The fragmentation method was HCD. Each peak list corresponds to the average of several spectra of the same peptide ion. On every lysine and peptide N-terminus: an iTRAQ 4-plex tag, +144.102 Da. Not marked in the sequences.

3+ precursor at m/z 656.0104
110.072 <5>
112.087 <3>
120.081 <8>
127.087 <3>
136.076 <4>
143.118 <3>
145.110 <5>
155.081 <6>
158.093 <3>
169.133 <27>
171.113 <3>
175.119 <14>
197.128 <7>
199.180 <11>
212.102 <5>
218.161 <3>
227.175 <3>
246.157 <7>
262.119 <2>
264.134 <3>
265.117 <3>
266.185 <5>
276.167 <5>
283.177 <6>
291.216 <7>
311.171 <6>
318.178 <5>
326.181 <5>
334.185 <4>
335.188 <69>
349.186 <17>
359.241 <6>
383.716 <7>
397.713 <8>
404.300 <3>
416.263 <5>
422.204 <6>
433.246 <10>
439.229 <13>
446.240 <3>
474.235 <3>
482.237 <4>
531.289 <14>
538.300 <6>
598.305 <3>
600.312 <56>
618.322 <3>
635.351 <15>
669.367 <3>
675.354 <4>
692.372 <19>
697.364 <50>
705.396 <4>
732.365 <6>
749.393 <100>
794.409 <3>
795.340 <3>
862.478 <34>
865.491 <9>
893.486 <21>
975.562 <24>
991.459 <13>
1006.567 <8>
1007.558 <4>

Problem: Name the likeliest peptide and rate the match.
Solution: TIGDS[+79.9663]PPVLLGGPVYTR
Assignment confidence: near certain

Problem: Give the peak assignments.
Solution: imm. R-NH3 112.087; int GP-CO 127.087; imm. Y 136.076; int IG-CO 143.118; tag ion 145.110; int GP 155.081; y1-NH3 158.093; int PV-CO 169.133; int IG 171.113; y1 175.119; int PV 197.128; int LL-CO 199.180; int GGP 212.102; a1 218.161; int LL 227.175; b1 246.157; int YT 265.117; y2 276.167; int GGPV 311.171; y5++ 318.178; b2 359.241; b3 416.263; y3-NH3 422.204; y3 439.229; b4 531.289; y4 538.300; b5-H3PO4 600.312; y5-NH3 618.322; y5 635.351; y6 692.372; b6-H3PO4 697.364; y7-NH3 732.365; y7 749.393; b7-H3PO4 794.409; b6 795.340; y8 862.478; b8-H3PO4 893.486; y9 975.562; b8 991.459; b9-H3PO4 1006.567; b9-H3PO4 M+1 1007.558

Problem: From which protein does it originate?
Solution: FERM, ARHGEF and pleckstrin domain-containing protein 2 (Farp2, Q91VS8), residues 859 to 875.

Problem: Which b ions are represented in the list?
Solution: b1, b2, b3, b4, b6 and b8.